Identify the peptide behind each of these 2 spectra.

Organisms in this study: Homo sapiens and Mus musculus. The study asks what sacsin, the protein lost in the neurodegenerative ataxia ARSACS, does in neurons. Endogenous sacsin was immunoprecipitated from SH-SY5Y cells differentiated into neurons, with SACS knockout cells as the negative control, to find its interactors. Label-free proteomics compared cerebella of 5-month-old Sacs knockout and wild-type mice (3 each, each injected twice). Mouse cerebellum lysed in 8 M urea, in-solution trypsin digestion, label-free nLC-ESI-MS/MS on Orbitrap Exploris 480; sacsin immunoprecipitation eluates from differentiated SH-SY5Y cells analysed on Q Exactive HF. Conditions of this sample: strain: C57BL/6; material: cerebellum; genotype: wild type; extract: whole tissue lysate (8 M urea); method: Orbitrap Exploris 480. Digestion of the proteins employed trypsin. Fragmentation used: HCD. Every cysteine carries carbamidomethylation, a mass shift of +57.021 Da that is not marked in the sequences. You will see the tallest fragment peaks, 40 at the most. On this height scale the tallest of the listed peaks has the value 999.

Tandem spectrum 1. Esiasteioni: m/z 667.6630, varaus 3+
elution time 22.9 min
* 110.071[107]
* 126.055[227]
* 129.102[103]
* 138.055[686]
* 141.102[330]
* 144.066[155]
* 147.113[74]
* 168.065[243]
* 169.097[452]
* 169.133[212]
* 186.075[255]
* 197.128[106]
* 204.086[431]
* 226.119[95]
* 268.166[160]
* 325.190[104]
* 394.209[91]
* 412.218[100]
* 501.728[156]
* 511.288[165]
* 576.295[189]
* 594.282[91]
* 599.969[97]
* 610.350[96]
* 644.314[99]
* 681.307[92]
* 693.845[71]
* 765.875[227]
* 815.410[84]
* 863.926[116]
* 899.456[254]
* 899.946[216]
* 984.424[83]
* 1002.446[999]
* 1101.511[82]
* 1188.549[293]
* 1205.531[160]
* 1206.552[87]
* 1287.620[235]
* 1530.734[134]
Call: APVGSVVSVPSHSSASSDK with O-linked sugar of composition HexNAc1 (+203.079 Da); the site is not settled, 0.90
Peak assignments: y1 (147.11), y6 (594.28), y7 (681.31), y10 (1002.45), y10²⁺ (501.73), y11 (1101.51), y12 (1188.55), y13 (1287.62), y13²⁺ (644.31), y14²⁺ (693.85), y16 (1530.73), y16²⁺ (765.88), y17²⁺ (815.41), y18²⁺ (863.93), y18³⁺ (576.30), b2 (169.10), b3 (268.17), b4 (325.19), b5 (412.22), b6 (511.29), b7 (610.35), y1-H2O (129.10), y10-H2O (984.42), b5-H2O (394.21), a2 (141.10), HexNAc fragment oxonium (138.06), HexNAc fragment oxonium (144.07), HexNAc-2H2O oxonium (168.07), HexNAc-H2O oxonium (186.08), HexNAc oxonium (204.09), Y0³⁺ (599.97), Y0²⁺ (899.46), int. PV-CO (169.13), int. PV (197.13), imm(H) (110.07)

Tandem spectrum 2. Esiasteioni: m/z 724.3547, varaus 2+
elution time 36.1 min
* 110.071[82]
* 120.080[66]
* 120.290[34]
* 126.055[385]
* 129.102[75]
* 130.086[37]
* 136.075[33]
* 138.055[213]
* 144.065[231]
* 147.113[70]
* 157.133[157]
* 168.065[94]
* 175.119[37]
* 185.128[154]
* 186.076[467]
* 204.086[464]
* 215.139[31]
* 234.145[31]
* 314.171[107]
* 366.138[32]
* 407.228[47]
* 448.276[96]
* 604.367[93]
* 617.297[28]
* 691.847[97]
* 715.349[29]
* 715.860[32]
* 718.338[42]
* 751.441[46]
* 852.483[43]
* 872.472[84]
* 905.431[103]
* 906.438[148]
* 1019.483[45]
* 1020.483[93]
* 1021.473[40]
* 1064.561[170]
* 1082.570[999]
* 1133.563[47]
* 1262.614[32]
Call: ETTFGVTLSK + O-linked sugar of composition HexNAc1Hex1 (+365.132 Da) (site open), 0.90
Peak assignments: y1 (147.11), y2 (234.15), y4 (448.28), y6 (604.37), y7 (751.44), y8 (852.48), y1-H2O (129.10), y1-NH3 (130.09), b6-H2O (617.30), b7-H2O (718.34), HexNAc fragment oxonium (138.06), HexNAc fragment oxonium (144.07), HexNAc-2H2O oxonium (168.07), HexNAc-H2O oxonium (186.08), HexNAc oxonium (204.09), HexHexNAc oxonium (366.14), Y0 (1082.57), int. TL (215.14), imm(F) (120.08)